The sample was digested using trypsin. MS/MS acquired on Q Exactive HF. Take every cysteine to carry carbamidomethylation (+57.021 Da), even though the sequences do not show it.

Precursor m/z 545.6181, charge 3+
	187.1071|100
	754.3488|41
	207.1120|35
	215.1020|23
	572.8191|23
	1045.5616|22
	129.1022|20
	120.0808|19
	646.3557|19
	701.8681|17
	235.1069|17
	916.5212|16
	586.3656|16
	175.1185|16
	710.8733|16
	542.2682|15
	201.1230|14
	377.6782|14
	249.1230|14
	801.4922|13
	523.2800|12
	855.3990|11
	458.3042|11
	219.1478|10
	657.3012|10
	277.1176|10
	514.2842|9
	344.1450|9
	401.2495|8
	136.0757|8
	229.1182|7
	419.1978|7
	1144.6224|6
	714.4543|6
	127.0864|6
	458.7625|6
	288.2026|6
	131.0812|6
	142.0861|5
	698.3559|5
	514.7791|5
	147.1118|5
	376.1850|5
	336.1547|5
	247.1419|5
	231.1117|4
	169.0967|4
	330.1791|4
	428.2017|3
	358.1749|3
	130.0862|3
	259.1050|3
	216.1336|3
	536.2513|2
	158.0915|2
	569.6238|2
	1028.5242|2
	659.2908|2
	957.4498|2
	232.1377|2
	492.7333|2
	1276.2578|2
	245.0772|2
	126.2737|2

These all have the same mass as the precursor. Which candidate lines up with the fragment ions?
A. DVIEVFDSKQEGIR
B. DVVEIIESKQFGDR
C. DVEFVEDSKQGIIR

Option C: DVEFVEDSKQGIIR. Matched b and y ions stand at 4 for A, 3 for B and 17 for C.

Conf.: 99%
Assigned peaks: 120.0808 [immonium F], 158.0915 [y(1)-NH3], 175.1185 [y(1)], 187.1071 [a(2)], 201.1230 [internal VE-CO], 215.1020 [b(2)], 216.1336 [internal SK], 219.1478 [internal FV-CO], 229.1182 [internal VE], 245.0772 [internal ED], 247.1419 [internal FV], 249.1230 [internal EF-CO], 259.1050 [internal EF-H2O], 277.1176 [internal EF], 288.2026 [y(2)], 344.1450 [b(3)], 358.1749 [internal VEF-H2O], 376.1850 [internal VEF], 401.2495 [y(7)²⁺], 458.3042 [y(4)], 458.7625 [y(8)²⁺], 514.2842 [y(9)-H2O²⁺], 523.2800 [y(9)²⁺], 572.8191 [y(10)²⁺], 586.3656 [y(5)], 646.3557 [y(11)²⁺], 701.8681 [y(12)-H2O²⁺], 710.8733 [y(12)²⁺], 714.4543 [y(6)], 801.4922 [y(7)], 916.5212 [y(8)], 1045.5616 [y(9)], 1144.6224 [y(10)]